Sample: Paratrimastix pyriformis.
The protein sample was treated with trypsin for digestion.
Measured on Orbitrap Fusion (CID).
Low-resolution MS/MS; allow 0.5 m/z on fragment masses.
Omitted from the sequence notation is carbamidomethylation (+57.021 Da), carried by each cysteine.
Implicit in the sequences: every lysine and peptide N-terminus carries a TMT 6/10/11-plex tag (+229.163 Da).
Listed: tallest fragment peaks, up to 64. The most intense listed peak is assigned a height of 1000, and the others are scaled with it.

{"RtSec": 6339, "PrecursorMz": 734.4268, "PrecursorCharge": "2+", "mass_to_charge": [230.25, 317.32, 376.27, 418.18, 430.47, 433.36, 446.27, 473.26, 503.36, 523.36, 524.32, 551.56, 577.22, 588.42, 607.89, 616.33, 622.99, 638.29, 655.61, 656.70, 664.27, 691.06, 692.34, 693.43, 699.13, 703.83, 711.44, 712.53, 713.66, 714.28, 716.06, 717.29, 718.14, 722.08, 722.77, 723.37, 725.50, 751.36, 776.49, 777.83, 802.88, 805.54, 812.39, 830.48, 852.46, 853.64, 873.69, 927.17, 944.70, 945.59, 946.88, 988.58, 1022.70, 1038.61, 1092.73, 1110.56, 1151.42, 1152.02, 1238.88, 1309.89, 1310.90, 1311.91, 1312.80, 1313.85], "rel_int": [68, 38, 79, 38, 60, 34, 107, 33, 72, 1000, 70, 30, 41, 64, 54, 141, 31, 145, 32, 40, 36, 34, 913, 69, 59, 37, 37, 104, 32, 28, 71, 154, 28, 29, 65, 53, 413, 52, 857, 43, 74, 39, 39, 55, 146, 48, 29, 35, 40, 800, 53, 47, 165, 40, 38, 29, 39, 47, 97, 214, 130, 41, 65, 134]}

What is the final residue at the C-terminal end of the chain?
Lysine, i.e. K.

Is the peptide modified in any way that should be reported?
None to report.

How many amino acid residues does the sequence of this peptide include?
9 amino acid residues.

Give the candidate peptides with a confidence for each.
SEGLTIDFK (firm, 99%)

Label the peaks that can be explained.
y1 376.27 | y2 523.36 | y3 638.29 | y4 751.36 | y5 852.46 | y7 1022.70 | b1 317.32 | b2 446.27 | b3 503.36 | b4 616.33 | b5 717.29 | b6 830.48 | b7 945.59 | b8 1092.73 | b6-18 812.39 | a2 418.18 | precursor-18(2+) 725.50 | y2 iso1 524.32 | b5 iso1 718.14 | y5 iso1 853.64

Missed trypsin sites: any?
None.